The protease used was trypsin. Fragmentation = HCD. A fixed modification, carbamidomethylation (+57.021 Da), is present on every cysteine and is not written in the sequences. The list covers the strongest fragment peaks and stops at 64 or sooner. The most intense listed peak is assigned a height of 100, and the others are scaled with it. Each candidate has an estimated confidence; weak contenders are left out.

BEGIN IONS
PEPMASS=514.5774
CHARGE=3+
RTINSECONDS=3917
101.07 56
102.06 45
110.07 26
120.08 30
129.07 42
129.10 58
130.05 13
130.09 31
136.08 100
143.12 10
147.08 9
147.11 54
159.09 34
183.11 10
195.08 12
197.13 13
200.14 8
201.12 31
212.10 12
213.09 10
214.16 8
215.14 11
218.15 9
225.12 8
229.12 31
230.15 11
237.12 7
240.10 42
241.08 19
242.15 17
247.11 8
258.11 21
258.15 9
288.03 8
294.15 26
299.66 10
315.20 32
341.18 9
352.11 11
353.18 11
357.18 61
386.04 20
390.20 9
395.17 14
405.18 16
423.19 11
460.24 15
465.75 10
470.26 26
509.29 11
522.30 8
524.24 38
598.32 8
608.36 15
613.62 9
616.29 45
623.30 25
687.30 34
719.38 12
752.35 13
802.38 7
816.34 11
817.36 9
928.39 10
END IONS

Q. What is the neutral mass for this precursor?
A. The value is 1540.710 Da, the product of (m/z − 1.00728) and 3.

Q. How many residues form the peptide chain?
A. The peptide has 12 residues.

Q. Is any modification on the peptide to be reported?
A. Yes, it carries oxidation on M11.

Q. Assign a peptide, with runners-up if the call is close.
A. VEQLQQEYTEM[Oxidation]K (prob. 99%)

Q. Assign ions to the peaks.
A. 101.07 = immonium Q; 102.06 = immonium E; 129.10 = y1-H2O; 130.09 = y1-NH3; 136.08 = immonium Y; 147.11 = y1; 201.12 = a2; 229.12 = b2; 230.15 = y2-CH4SO; 294.15 = y2; 357.18 = b3; 405.18 = y3-H2O; 423.19 = y3; 460.24 = y4-CH4SO; 470.26 = b4; 524.24 = y4; 598.32 = b5; 623.30 = y5-CH4SO; 687.30 = y5; 752.35 = y6-CH4SO; 816.34 = y6

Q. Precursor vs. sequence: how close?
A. theoretical_mz=514.5766; error=+1.6 ppm.

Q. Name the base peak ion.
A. What appears at m/z 136.08 is immonium Y, namely the immonium ion of tyrosine.